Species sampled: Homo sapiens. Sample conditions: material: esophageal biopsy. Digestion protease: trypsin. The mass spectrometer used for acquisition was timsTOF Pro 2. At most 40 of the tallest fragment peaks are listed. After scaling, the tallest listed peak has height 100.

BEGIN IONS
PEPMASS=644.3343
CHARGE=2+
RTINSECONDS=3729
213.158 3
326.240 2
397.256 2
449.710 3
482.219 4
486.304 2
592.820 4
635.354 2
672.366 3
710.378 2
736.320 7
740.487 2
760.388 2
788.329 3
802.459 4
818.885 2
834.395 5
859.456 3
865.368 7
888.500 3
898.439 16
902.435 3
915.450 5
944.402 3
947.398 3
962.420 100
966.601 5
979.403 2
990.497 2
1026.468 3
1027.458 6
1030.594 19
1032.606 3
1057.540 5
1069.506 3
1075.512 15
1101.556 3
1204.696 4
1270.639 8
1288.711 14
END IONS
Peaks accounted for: 736.320: y6, 865.368: y7 +E, 962.420: y8 +P, 1075.512: y9 +L, 213.158: b2 +LV, 326.240: b3 +L, 944.402: y8-H2O
Sequence: LVLPEGDM(+15.99)ELR
Confidence: 0.90
Calculated mass: 1286.6540 Da
Bond coverage: 4 of 10
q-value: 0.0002
Source protein: Beta/gamma crystallin domain-containing protein 2 (CRYBG2, Q8N1P7)
Residues: 1039-1049
Observed mass: 1286.654 Da